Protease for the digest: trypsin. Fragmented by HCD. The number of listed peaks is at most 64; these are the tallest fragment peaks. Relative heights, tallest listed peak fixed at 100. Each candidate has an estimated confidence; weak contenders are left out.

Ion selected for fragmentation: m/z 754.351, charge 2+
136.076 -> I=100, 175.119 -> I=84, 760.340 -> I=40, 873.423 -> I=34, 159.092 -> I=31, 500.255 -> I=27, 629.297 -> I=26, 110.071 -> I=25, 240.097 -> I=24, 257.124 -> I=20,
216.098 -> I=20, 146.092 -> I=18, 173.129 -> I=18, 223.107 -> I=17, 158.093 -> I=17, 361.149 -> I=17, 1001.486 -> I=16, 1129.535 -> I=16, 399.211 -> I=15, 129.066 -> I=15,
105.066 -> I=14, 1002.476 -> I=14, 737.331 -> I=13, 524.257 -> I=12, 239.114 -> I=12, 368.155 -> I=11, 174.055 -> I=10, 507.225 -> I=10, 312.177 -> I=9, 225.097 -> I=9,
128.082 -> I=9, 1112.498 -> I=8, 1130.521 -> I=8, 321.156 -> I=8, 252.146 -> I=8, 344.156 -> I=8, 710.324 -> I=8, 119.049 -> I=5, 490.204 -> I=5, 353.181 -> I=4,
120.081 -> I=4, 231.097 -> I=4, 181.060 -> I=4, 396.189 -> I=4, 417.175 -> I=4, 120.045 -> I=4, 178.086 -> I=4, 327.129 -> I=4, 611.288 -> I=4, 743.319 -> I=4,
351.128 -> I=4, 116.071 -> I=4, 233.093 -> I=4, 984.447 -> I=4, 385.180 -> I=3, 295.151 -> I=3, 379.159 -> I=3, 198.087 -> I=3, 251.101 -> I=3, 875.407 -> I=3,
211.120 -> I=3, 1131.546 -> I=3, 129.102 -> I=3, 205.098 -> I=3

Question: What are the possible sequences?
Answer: YSQQQLMETSHR [confident, 99%]

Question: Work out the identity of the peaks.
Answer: y1 at 175.119 | y2 at 312.177 | y3 at 399.211 | y4 at 500.255 | y5 at 629.297 | y6 at 760.340 | y7 at 873.423 | y8 at 1001.486 | y9 at 1129.535 | b2 at 251.101 | b3 at 379.159 | b4 at 507.225 | y1-NH3 at 158.093 | y2-NH3 at 295.151 | y5-H2O at 611.288 | y6-NH3 at 743.319 | y8-NH3 at 984.447 | y9-NH3 at 1112.498 | b2-H2O at 233.093 | b3-H2O at 361.149 | a2 at 223.107 | int SQ-H2O at 198.087 | int SQ at 216.098 | int SH at 225.097 | int ET at 231.097 | int QQ at 257.124 | int SQQ at 344.156 | int QQQ at 385.180 | imm. H at 110.071 | imm. Y at 136.076

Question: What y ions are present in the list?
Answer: y1, y2, y3, y4, y5, y6, y7, y8 and y9.

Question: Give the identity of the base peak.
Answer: m/z 136.076: imm. Y, the immonium ion of tyrosine.

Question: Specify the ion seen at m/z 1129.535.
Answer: The ion y9 gives the peak at m/z 1129.535; it corresponds to the last 9 residues (QQLMETSHR), charge 1+.

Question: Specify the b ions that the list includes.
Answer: b2, b3 and b4.